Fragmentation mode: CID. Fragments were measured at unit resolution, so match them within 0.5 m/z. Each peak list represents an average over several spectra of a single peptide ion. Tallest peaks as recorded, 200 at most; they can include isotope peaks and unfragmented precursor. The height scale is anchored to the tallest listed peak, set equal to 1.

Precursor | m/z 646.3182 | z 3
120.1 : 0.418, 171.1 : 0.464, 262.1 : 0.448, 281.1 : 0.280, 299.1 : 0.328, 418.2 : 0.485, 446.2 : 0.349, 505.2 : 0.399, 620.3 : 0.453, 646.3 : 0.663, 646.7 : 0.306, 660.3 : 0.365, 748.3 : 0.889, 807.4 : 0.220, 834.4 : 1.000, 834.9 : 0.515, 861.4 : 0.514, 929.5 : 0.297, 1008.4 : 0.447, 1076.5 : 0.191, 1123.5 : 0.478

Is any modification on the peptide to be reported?
No, none to report.

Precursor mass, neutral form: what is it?
Subtract 1.00728 from the m/z and multiply the result by 3: 1935.933 Da.

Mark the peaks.
262.1 (y2), 505.2 (y4), 620.3 (y5), 748.3 (y6), 861.4 (y7), 1008.4 (y8), 1123.5 (y9), 834.4 (y14++), 171.1 (b2), 929.5 (b9), 1076.5 (b10), 120.1 (F immonium)

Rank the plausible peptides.
1) GLVPSNFVDFIQDNESR (prob. 0.99)

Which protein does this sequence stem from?
RIMS-binding protein 2 (Rimbp2, Q9JIR1), residues 219 to 235.

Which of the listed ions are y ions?
y2, y4, y5, y6, y7, y8, y9 and y14.